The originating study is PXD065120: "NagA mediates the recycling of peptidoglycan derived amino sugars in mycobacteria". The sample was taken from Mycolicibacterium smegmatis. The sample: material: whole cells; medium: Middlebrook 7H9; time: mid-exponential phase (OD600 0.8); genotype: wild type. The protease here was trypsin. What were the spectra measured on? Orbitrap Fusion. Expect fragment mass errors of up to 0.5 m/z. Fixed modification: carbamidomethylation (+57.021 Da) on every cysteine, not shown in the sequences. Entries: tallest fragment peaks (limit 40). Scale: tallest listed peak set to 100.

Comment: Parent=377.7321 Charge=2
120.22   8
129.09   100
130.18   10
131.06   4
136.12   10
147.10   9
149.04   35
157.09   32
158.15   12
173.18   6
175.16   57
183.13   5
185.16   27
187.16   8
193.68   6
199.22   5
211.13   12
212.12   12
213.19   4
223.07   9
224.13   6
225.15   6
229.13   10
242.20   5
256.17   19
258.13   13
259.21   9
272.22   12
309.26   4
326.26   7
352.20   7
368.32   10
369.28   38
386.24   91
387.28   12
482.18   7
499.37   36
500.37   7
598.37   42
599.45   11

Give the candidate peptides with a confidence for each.
GVVIPNR (0.99)

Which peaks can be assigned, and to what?
129.09,a2
157.09,b2
175.16,y1
256.17,b3
272.22,y2-NH3
352.20,b4-NH3
368.32,y3-H2O
386.24,y3
387.28,y3 13C
499.37,y4
500.37,y4 13C
598.37,y5
599.45,y5 13C

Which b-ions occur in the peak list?
b2 and b3.